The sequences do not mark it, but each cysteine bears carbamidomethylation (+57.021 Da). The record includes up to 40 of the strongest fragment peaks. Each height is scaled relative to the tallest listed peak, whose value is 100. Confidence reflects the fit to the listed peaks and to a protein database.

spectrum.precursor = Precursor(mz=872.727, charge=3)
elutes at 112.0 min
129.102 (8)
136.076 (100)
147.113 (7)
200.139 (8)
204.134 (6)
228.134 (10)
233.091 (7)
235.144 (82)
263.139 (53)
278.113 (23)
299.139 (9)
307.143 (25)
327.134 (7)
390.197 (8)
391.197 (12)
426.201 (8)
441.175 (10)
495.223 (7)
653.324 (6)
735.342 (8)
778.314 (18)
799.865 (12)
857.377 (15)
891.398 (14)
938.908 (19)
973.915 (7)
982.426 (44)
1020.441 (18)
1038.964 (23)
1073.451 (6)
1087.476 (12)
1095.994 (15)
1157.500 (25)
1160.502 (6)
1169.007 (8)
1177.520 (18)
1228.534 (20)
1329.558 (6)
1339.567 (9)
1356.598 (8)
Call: VYYNLSYDELQAHEINNNECK (confidence 99%)
Formula: C113H166N30O40S | Calculated monoisotopic mass: 2615.1598 Da | Matched intensity: 93% | Cleavages seen: 16 of 20 | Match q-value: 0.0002 | Observed mass: 2615.159 Da | Order taken from the database: V1-Y2, N16-E19
What each peak is: {"y1+": 147.113, "y2+": 307.143, "y6+": 778.314, "y7+": 891.398, "y8+": 1020.441, "y9+": 1157.500, "y10+": 1228.534, "y11+": 1356.598, "y12++": 735.342, "y13++": 799.865, "y14++": 857.377, "y15++": 938.908, "y16++": 982.426, "y17++": 1038.964, "y18++": 1095.994, "y19++": 1177.520, "b2+": 263.139, "b3+": 426.201, "b5+": 653.324, "y1-H2O+": 129.102, "y11-NH3+": 1339.567, "y16-NH3++": 973.915, "y18-NH3++": 1087.476, "y19-NH3++": 1169.007, "a2+": 235.144, "internal NL-CO": 200.139, "internal NL": 228.134, "internal YN": 278.113, "internal YY-CO": 299.139, "internal YY": 327.134, "internal YNL": 391.197, "internal YYN": 441.175, "imm Y": 136.076}

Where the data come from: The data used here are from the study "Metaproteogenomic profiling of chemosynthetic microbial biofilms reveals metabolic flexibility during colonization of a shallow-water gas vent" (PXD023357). Protease: trypsin.